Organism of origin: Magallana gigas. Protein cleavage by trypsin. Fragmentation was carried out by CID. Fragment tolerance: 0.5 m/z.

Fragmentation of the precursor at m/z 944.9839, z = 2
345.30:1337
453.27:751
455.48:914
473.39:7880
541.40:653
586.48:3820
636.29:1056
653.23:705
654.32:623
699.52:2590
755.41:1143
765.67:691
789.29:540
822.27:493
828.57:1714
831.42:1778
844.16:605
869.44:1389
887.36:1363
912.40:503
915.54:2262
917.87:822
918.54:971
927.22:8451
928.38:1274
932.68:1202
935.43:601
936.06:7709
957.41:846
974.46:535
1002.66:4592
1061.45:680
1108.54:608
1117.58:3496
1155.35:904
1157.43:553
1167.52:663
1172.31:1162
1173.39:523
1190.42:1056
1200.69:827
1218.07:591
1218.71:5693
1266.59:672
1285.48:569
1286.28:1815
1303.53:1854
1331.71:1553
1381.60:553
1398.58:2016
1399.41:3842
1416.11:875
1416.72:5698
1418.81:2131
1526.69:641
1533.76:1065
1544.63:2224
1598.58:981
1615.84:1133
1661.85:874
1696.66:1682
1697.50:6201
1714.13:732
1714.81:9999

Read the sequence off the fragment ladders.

The precursor appears at m/z 944.9839 with charge 2+; its neutral mass is 1887.953 Da.

The y ions, taken from the C-terminus, build up from water plus a proton (19.018):
y? 345.30: +326.28 = possibly Y + Y
y? 473.39: +128.09 = K/Q
y? 586.48: +113.09 = L/I
y? 699.52: +113.04 = L/I
y? 828.57: +129.05 = E
y? 915.54: +86.97 = S
y? 1002.66: +87.12 = S
y? 1117.58: +114.92 = D
y? 1218.71: +101.13 = T
y? 1331.71: +113.00 = L/I
y? 1418.81: +87.10 = S
y? 1533.76: +114.95 = D
y? 1661.85: +128.09 = K/Q
Remainder from the last y ion to MH+: 227.11 = a gap, perhaps A + R, or K/Q + V, or L/I + N

b series, read from the N-terminus, beginning at a proton (1.007):
b? 887.36: +886.35 = a gap of unknown composition
b? 974.46: +87.10 = S
b? 1061.45: +86.99 = S
b? 1190.42: +128.97 = E
b? 1303.53: +113.11 = L/I
b? 1416.72: +113.19 = L/I
b? 1544.63: +127.91 = K/Q
b? 1615.84: +71.21 = A
b? 1714.81: +98.97 = V
Difference between MH+ less water and the last b ion: 156.14 = R

Reading, N- to C-terminus: <227.11>(K/Q)DSLTDSSELL(K/Q)AVR (unresolved stretches are given as masses). Each L may be isoleucine.

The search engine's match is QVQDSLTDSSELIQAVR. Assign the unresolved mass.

- QV: calculated 227.127, observed 227.11
Whole peptide: calculated 1887.954 Da, measured 1887.953.

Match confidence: secure, 99%
Explained peaks: 345.30: y3 | 453.27: b4-H2O | 473.39: y4 | 541.40: b5-NH3 | 586.48: y5 | 653.23: b6-H2O | 699.52: y6 | 755.41: b7-NH3 | 828.57: y7 | 831.42: y15++ | 869.44: b8-H2O | 887.36: b8 | 915.54: y8 | 936.06: p-H2O++ | 957.41: b9-NH3 | 974.46: b9 | 1002.66: y9 | 1061.45: b10 | 1117.58: y10 | 1190.42: b11 | 1200.69: y11-H2O | 1218.71: y11 | 1285.48: b12-H2O | 1303.53: b12 | 1331.71: y12 | 1398.58: b13-H2O | 1416.72: b13 | 1418.81: y13 | 1526.69: b14-H2O | 1533.76: y14 | 1544.63: b14 | 1615.84: b15 | 1661.85: y15 | 1714.81: b16